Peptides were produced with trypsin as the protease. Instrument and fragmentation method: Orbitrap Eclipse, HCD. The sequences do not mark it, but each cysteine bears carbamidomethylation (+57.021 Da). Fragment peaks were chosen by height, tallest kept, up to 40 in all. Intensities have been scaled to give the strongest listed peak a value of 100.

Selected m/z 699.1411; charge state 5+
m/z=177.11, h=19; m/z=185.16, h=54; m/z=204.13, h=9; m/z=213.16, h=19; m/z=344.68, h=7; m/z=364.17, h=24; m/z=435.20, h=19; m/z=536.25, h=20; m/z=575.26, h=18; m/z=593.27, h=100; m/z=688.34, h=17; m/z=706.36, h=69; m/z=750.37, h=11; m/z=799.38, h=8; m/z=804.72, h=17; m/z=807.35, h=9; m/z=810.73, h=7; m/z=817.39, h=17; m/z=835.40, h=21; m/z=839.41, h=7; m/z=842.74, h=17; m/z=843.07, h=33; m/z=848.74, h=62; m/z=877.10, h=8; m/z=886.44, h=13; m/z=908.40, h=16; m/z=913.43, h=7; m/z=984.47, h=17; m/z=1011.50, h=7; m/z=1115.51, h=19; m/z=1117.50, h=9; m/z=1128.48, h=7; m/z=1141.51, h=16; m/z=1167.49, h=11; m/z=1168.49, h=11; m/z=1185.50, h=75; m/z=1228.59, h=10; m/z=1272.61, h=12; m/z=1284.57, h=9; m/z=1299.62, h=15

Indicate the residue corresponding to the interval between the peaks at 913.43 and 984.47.
A gap of 71.04 fits alanine (A), residue mass 71.04.

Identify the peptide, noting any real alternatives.
1. KSEIEYYAMLAKTEVQHYSGTNIELGTACGK [high, 99%]

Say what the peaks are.
204.13 [y2+], 364.17 [y3+], 435.20 [y4+], 536.25 [y5+], 593.27 [y6+], 706.36 [y7+], 835.40 [y8+], 750.37 [b6+], 913.43 [b7+], 984.47 [b8+], 1115.51 [b9+], 1228.59 [b10+], 1299.62 [b11+], 1011.50 [b17++], 810.73 [b21+++], 1272.61 [b22++], 848.74 [b22+++], 886.44 [b23+++], 575.26 [y6-H2O+], 688.34 [y7-H2O+], 344.68 [y7-H2O++], 817.39 [y8-H2O+]

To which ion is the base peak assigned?
For m/z 593.27, the assignment is y6+: the last 6 residues (GTACGK), charge 1+.

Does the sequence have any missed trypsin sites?
Cleavage did not occur after K1 and K12; the total is 2.

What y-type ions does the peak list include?
y2, y3, y4, y5, y6, y7 and y8.

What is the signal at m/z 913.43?
Ion b7+ is the peak at m/z 913.43: the first 7 residues (KSEIEYY), charge 1+.